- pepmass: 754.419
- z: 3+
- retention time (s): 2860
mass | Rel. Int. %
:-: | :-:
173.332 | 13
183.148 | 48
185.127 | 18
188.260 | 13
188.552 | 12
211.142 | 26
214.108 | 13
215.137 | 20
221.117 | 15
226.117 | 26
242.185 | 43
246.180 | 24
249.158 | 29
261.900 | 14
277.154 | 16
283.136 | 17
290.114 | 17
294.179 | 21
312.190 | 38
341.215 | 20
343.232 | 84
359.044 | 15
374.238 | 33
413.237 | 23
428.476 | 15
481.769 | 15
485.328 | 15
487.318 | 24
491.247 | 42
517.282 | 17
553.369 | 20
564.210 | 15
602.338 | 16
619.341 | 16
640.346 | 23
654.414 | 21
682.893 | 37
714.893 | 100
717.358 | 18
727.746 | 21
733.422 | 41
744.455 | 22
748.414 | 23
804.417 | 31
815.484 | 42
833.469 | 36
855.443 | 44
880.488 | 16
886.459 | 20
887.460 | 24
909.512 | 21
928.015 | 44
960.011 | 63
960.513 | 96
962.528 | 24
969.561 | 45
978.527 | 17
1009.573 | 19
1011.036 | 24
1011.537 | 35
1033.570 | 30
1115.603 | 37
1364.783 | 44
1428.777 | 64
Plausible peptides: unknown
Precursor neutral mass: 2260.235 Da

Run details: Taxon: Mus musculus. The study asks how the Rac-GEF Tiam1 controls neutrophil adhesion, migration and effector responses. Proteins binding nucleotide-free GST-Rac1-G15A were pulled down from fMLP-stimulated wild type and Tiam1 knockout mouse neutrophils and identified by mass spectrometry. Experimental condition: material: neutrophils; treatment: fMLP; bait GST-Rac1-G15A; extract: GST-Rac1-G15A pull-down, high-pH reversed-phase fractions. The digesting enzyme was trypsin. Precursors were fragmented using HCD; instrument: Orbitrap Fusion Lumos.